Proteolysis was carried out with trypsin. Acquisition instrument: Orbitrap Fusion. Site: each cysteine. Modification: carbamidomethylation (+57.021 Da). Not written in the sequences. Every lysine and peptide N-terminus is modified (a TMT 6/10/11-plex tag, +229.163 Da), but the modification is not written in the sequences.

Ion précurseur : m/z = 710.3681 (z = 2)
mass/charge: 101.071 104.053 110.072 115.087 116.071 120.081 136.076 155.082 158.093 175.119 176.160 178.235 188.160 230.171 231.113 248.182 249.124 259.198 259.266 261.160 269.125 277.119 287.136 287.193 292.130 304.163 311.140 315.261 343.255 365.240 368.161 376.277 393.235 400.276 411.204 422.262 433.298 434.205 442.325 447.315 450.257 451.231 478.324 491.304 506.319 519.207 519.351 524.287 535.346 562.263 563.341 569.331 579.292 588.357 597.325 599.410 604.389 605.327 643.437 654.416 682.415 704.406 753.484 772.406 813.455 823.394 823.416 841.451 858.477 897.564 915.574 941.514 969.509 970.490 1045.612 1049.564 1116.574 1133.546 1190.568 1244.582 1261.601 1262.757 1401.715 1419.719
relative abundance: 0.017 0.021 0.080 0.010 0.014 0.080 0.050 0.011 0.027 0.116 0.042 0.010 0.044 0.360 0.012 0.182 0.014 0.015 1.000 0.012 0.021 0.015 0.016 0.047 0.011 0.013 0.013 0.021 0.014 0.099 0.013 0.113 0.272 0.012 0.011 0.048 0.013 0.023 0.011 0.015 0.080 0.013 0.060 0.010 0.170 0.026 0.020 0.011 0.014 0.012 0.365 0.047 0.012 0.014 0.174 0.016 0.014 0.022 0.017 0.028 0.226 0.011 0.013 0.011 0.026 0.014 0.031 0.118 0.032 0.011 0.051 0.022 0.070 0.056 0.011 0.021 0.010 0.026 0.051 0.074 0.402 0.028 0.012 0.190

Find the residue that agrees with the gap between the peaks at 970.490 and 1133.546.
Measured gap 163.056 versus residue mass 163.063: a match to tyrosine (Y).

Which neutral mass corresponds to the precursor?
M = (m/z − 1.00728) × 2 = 1418.722 Da.

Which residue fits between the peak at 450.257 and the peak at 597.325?
The residue mass of phenylalanine (F) is 147.068, which matches the gap of 147.068.

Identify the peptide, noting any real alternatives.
{"GYFLMQFER": "very high, 99%"}

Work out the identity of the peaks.
101.071	immonium Q
104.053	immonium M
120.081	immonium F
136.076	immonium Y
158.093	y1-17
175.119	y1
230.171	tag ion
259.198	a1
287.136	y2-17
287.193	b1
304.163	y2
422.262	a2
434.205	y3-17
450.257	b2
451.231	y3
562.263	y4-17
569.331	a3
579.292	y4
597.325	b3
813.455	a5
823.416	y6
841.451	b5
941.514	a6
969.509	b6
970.490	y7
1116.574	b7
1133.546	y8

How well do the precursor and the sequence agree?
Calculated m/z 710.3683 implies an error of -0.2 ppm.

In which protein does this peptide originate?
Alanine racemase 1 (alr1, P10725), residues 177 to 185.

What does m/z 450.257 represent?
m/z 450.257 represents b2, namely the first 2 residues (GY), charge 1+.